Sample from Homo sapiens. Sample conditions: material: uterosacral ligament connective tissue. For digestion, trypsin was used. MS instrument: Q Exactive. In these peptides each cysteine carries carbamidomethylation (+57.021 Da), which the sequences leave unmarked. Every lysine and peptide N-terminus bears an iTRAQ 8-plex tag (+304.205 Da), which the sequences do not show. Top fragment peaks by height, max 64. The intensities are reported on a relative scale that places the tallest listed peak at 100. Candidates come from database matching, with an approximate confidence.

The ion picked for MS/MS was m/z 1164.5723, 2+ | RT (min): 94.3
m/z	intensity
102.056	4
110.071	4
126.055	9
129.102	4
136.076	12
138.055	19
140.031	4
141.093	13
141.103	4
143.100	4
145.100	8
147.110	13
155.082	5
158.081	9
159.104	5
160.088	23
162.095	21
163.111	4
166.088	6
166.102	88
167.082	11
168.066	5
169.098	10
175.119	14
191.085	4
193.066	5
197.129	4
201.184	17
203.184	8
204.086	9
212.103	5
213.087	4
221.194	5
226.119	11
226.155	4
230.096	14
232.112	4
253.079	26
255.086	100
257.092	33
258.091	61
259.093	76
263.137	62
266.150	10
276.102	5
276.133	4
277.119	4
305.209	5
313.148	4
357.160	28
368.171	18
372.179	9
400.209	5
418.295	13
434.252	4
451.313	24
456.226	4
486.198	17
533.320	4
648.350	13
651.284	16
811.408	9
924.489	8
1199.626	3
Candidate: EVDYLETQNPALPCVEF
Match probability: 60%
Not ruled out: none found
Peak annotations:
102.056	4	E immonium
110.071	4	unknown
126.055	9	unknown
129.102	4	unknown
136.076	12	Y immonium
138.055	19	unknown
140.031	4	unknown
141.093	13	unknown
141.103	4	unknown
143.100	4	unknown
145.100	8	unknown
147.110	13	unknown
155.082	5	unknown
158.081	9	unknown
159.104	5	unknown
160.088	23	unknown
162.095	21	unknown
163.111	4	unknown
166.088	6	y1
166.102	88	unknown
167.082	11	unknown
168.066	5	unknown
169.098	10	unknown
175.119	14	unknown
191.085	4	unknown
193.066	5	unknown
197.129	4	unknown
201.184	17	unknown
203.184	8	unknown
204.086	9	unknown
212.103	5	unknown
213.087	4	unknown
221.194	5	unknown
226.119	11	unknown
226.155	4	unknown
230.096	14	unknown
232.112	4	unknown
253.079	26	unknown
255.086	100	unknown
257.092	33	unknown
258.091	61	unknown
259.093	76	unknown
263.137	62	unknown
266.150	10	unknown
276.102	5	unknown
276.133	4	unknown
277.119	4	y2-H2O
305.209	5	whole tag
313.148	4	unknown
357.160	28	unknown
368.171	18	unknown
372.179	9	unknown
400.209	5	unknown
418.295	13	unknown
434.252	4	b1
451.313	24	unknown
456.226	4	unknown
486.198	17	unknown
533.320	4	b2
648.350	13	b3
651.284	16	y5
811.408	9	b4
924.489	8	b5
1199.626	3	unknown